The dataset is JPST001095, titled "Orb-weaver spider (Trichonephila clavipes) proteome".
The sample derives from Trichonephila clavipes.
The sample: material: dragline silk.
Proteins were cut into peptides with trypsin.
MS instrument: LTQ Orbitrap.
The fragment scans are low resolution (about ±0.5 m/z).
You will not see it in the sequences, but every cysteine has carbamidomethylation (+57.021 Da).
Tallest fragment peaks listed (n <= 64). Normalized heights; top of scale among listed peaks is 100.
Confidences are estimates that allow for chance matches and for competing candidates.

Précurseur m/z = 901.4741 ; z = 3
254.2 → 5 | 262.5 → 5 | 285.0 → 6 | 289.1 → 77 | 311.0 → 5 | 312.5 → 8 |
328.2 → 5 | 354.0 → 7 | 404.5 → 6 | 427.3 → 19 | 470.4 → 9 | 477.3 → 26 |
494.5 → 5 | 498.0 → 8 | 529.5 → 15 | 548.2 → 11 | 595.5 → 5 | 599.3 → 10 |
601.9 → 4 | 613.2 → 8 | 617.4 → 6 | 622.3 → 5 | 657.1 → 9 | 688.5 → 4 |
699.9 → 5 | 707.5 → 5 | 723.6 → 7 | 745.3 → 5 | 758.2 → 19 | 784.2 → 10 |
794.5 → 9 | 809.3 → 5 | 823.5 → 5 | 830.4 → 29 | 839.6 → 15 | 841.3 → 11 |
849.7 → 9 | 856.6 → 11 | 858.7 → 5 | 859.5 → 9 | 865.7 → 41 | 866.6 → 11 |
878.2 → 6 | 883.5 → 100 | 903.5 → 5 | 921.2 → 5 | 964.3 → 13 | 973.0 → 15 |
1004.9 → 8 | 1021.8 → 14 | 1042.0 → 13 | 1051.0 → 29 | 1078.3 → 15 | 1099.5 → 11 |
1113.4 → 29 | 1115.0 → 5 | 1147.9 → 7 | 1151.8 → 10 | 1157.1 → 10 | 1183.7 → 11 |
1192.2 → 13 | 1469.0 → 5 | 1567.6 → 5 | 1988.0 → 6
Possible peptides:
1. SVSQSLGVSQQVAQSVISQQLASAGSR	good
Modified residues: none | Calculated monoisotopic mass: 2701.3995 Da | Mass error: +0.4 ppm | Matched intensity: 38% | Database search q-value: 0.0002
Labelled peaks: 477.3 y5, 548.2 y6, 865.7 y17^2+, 973.0 y19^2+, 1051.0 y21^2+, 758.2 b8, 849.7 b17^2+, 1021.8 b20^2+, 1078.3 b21^2+, 1113.4 b22^2+, 1157.1 b23^2+, 1099.5 y11-18, 707.5 y14-18^2+, 856.6 y17-18^2+, 1042.0 y21-18^2+, 1567.6 b16-18, 784.2 b16-18^2+, 841.3 b17-18^2+ or b17-17^2+, 964.3 y19-18^2+ or y19-17^2+, 1183.7 b24-18^2+ or b12-17